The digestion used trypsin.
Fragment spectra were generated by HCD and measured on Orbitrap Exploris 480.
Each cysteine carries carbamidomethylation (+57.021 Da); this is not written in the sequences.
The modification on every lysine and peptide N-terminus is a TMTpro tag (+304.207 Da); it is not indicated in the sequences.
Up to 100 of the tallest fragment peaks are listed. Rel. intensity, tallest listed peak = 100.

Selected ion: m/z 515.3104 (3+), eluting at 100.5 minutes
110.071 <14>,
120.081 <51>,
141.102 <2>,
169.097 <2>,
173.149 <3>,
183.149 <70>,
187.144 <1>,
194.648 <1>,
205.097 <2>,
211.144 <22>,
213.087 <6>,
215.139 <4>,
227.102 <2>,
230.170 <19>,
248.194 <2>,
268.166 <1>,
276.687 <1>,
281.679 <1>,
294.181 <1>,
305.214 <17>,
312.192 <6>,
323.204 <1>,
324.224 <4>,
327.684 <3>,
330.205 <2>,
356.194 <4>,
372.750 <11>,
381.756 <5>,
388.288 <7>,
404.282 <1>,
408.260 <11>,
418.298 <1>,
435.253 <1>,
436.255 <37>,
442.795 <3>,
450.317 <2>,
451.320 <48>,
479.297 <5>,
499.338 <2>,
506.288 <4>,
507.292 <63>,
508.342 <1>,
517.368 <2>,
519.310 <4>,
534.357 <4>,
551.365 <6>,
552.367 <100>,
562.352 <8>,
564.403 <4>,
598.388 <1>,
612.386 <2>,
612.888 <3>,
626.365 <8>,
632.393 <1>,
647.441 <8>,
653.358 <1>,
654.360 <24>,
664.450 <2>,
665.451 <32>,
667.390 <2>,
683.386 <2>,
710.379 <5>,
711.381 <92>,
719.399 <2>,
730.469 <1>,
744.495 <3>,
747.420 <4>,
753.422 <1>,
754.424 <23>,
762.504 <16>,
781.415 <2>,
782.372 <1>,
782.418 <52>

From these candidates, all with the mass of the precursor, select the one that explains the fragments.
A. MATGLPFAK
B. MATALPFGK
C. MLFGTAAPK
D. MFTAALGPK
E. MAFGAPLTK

The answer is E, MAFGAPLTK. Series b and y, matched ions: 4 for A, 5 for B, 3 for C, 2 for D and 11 for E.

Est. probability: 99%
What each peak is:
| m/z | ion |
|---|---|
| 120.081 | F immonium |
| 141.102 | int(AP-CO) |
| 169.097 | int(AP) |
| 183.149 | int(PL-CO) |
| 187.144 | int(LT-CO) |
| 205.097 | int(FG) |
| 211.144 | int(PL) |
| 215.139 | int(LT) |
| 276.687 | y2++ |
| 294.181 | int(PLT-H2O) |
| 305.214 | tag ion |
| 312.192 | int(PLT) |
| 324.224 | y3-H2O++ |
| 372.750 | y4-H2O++ |
| 381.756 | y4++ |
| 408.260 | a1+ |
| 436.255 | b1+ |
| 451.320 | y1+ |
| 479.297 | a2+ |
| 507.292 | b2+ |
| 534.357 | y2-H2O+ |
| 552.367 | y2+ |
| 626.365 | a3+ |
| 647.441 | y3-H2O+ |
| 654.360 | b3+ |
| 665.451 | y3+ |
| 683.386 | a4+ |
| 711.381 | b4+ |
| 744.495 | y4-H2O+ |
| 754.424 | a5+ |
| 762.504 | y4+ |
| 782.418 | b5+ |